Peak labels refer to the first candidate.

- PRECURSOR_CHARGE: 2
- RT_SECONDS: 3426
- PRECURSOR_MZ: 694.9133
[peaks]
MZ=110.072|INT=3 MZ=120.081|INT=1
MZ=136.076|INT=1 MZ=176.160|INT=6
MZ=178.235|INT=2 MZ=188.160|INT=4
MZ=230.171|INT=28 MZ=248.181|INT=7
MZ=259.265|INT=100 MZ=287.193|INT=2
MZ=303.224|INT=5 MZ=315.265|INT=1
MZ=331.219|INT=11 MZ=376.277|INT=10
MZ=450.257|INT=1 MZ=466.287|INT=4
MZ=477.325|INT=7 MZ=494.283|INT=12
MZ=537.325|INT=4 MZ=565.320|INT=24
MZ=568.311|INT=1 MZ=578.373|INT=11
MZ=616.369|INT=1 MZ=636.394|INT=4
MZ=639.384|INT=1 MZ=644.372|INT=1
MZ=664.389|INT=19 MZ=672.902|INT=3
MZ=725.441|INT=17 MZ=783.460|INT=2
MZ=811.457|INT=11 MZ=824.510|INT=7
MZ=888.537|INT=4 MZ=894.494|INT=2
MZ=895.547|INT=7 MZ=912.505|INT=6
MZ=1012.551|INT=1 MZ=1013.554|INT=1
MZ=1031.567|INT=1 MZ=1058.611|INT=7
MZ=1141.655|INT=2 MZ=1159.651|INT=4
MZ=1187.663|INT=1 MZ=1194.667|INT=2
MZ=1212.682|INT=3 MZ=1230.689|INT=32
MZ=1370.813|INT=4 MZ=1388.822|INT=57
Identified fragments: y(1)+ +K(+229.16) 376.28, y(2)+ +T 477.33, y(3)+ +T 578.37, y(4)+ +F 725.44, y(5)+ +V 824.51, y(6)+ +A 895.55, y(7)+ +Y 1058.61, b(1)+ +(+229.16)-T 331.22, b(2)+ +Y 494.28, b(3)+ +A 565.32, b(4)+ +V 664.39, b(5)+ +F 811.46, b(6)+ +T 912.51, b(7)+ +T 1013.55, b(6)-H2O+ 894.49, a(1)+ 303.22, a(2)+ 466.29, a(3)+ 537.33, a(4)+ 636.39, a(5)+ 783.46, precursor+ 1388.82, imm. F 120.08, imm. Y 136.08, intact tag 230.17
Match: (+229.16)-TYAVFTTK(+229.16) 0.99
Modified residues: a TMT 6/10/11-plex tag on the N-terminus and a TMT 6/10/11-plex tag on K8 | Calculated monoisotopic mass: 1387.8117 Da | Matched intensity: 58% | Bond coverage: 7 of 7 | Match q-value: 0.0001 | Species: Bacillus subtilis

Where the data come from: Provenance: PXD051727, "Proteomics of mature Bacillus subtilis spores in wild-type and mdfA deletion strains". Derived from Bacillus subtilis PY79. Conditions of this sample: strain: PY79; material: mature spores; extract: high pH reversed-phase peptide fraction; fraction: 6. enzyme=trypsin. Note that the instrument was Orbitrap Fusion.